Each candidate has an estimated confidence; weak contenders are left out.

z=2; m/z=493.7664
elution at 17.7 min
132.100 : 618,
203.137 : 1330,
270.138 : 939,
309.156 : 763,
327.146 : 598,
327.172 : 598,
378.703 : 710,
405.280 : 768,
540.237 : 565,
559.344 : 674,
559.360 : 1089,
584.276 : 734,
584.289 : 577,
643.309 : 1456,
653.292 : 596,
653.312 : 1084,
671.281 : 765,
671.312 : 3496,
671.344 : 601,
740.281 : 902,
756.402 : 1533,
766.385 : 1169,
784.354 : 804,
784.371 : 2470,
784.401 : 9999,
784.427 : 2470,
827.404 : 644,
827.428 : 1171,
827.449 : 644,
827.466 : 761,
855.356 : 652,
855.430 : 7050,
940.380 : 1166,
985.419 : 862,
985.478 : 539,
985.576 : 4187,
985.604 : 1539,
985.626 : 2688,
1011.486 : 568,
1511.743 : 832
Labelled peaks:
m/z 132.100: y1
m/z 203.137: y2
m/z 327.146: b6-H2O++
m/z 559.360: y5
m/z 584.276: b5
m/z 643.309: a6
m/z 653.292: b6-H2O
m/z 671.312: b6
m/z 756.402: a7
m/z 766.385: b7-H2O
m/z 784.401: b7
m/z 827.428: a8
m/z 855.430: b8
First choice: (-17.03)-QSTQRSLAL
Conf.: moderate
Other possibilities: SPNRESLAL [very weak]

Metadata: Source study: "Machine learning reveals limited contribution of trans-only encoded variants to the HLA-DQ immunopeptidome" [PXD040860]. Material from Homo sapiens was analysed. The sample: run type: fraction series; strain: IHW09023; material: HLA-homozygous B lymphoblastoid cells; medium: RPMI with 15% fetal bovine serum and sodium pyruvate; extract: HLA-DQ-bound peptides (SPVL3 antibody affinity eluate); fraction: RP-HPLC fraction 18. The samples were not digested with a protease. The mass spectrometer was TripleTOF 5600.